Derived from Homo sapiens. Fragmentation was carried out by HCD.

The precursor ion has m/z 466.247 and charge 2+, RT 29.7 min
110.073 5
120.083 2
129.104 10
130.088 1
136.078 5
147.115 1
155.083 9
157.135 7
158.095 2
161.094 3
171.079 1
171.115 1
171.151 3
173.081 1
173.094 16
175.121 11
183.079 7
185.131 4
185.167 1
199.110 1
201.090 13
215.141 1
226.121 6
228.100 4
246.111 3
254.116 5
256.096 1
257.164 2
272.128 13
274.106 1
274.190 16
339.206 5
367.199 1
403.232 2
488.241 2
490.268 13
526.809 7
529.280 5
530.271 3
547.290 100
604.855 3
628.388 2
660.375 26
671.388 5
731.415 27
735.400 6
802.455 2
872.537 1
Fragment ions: 175.121: y1, 274.190: y2, 403.232: y3, 490.268: y4, 547.290: y5, 660.375: y6, 731.415: y7, 802.455: y8, 201.090: b2, 272.128: b3, 158.095: y1-17, 257.164: y2-17, 529.280: y5-18, 183.079: b2-18, 254.116: b3-18, 367.199: b4-18, 173.094: a2, 157.135: internal AL-28, 171.115: internal LG, 185.131: internal AL, 256.096: internal GSE-18, 274.106: internal GSE
Likeliest peptide: EAALGSEVR (0.99)
Modified residues: none
Elemental formula: C38H66N12O15
Bonds covered: 8 of 8
From protein: Interleukin-17 receptor C (IL17RC, Q8NAC3)
Residues: 235-243